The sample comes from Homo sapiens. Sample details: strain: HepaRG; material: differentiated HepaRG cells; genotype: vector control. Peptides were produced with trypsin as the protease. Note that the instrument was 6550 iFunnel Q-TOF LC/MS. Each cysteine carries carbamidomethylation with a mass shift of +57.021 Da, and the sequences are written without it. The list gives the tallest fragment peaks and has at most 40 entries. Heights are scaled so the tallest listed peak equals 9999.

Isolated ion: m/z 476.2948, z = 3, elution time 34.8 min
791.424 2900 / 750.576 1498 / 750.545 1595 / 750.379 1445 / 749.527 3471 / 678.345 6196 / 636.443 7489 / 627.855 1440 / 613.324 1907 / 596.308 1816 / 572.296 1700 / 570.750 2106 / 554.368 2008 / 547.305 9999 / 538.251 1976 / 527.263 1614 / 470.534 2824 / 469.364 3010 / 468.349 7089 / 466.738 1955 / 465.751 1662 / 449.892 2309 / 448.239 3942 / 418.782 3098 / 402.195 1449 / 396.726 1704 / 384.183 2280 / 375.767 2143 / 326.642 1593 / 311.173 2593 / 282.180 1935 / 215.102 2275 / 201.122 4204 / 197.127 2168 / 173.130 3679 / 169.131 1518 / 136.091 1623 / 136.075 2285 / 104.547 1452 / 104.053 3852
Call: KILIPALMVTAEK
Posterior probability: 90%
Close rivals: n/a
Modifications: none; Molecular formula: C66H119N15O17S; Calculated monoisotopic mass: 1425.8629 Da; Precursor mass error: -0.2 ppm; Cleavages seen: 5 of 12; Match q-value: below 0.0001; Precursor neutral mass: 1425.863 Da
Identified fragments:
- 104.053: immonium M
- 169.131: b3-18(2+)
- 201.122: int VT
- 282.180: int IPA
- 448.239: y4
- 468.349: b4
- 547.305: y5
- 636.443: b6
- 678.345: y6
- 749.527: b7
- 791.424: y7